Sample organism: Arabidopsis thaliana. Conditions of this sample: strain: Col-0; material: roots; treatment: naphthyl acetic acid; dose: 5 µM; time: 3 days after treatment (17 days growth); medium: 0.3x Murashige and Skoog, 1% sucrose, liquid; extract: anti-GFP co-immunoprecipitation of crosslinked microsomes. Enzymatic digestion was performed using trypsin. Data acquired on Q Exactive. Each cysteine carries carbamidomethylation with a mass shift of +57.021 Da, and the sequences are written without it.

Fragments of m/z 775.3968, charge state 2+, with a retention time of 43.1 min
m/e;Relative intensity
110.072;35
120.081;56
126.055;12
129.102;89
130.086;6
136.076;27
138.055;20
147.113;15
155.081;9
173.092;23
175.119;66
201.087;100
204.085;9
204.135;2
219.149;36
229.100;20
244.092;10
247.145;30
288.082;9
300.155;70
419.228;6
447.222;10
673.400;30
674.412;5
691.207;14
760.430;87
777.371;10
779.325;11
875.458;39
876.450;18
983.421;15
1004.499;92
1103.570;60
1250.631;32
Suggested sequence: AEVFVEDSPVSSKR
Reliability: secure
Modified residues: none
Chemical formula: C67H108N18O24
Calculated monoisotopic mass: 1548.7784 Da
Precursor mass error: +0.4 ppm
Share of listed intensity explained: 69%
Backbone bonds with an ion: 8 of 13
Stretches of unproven order: A1-E2, P9-K13
Matched peaks: 201.09 b2, 1004.50 y9, 760.43 y7, 300.16 b3, 175.12 y1, 1103.57 y10, 120.08 Imm-F, 875.46 y8, 219.15 int(VF-28), 1250.63 y11, 673.40 y6, 247.15 int(VF), 173.09 a2, 447.22 b4, 419.23 a4